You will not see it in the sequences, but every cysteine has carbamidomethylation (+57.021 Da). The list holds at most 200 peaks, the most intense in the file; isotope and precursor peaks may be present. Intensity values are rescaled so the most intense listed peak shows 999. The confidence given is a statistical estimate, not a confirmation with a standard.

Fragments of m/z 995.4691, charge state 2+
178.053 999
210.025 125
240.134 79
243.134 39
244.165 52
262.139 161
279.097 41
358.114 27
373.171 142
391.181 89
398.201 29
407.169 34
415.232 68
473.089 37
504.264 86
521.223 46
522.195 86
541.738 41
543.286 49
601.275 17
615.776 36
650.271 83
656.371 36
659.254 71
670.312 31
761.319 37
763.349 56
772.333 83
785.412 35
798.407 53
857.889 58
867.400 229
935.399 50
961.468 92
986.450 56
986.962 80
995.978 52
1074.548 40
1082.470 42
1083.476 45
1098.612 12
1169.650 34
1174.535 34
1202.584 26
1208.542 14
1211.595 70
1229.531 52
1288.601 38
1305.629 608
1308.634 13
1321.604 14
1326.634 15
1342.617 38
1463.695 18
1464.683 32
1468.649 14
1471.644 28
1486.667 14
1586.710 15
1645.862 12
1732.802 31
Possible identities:
  EKPGDHDHIYFFLEDK | 99%
Modified residues: none
Calculated mass: 1988.9268 Da
Precursor mass error: -1.6 ppm
Share of listed intensity explained: 31%
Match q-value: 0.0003
From protein: Hemopexin (hpxb, A0A1S3MVQ2)
Observed mass: 1988.924 Da
Residues whose order the peaks leave open: E1-K2, P3-D5, D15-K16
Labelled peaks:
262.139 y2
391.181 y3
504.264 y4
798.407 y6
961.468 y7
1074.548 y8
1211.595 y9
1326.634 y10
1463.695 y11
1732.802 y14
670.312 b11++
1486.667 b12
373.171 y3-H2O
1308.634 y10-H2O
857.889 y14-H2O++
240.134 b2-H2O
761.319 b7-H2O
1174.535 b10-H2O
1321.604 b11-H2O
1468.649 b12-H2O
986.450 precursor-H2O++
986.962 precursor-NH3++
398.201 KPGD internal
407.169 PGDH internal
522.195 PGDHD internal
659.254 PGDHDH internal

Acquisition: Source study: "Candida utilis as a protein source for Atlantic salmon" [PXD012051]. The sample derives from Salmo salar. Conditions of this sample: material: blood plasma. The protein sample was treated with trypsin for digestion. Spectra were acquired on Q Exactive.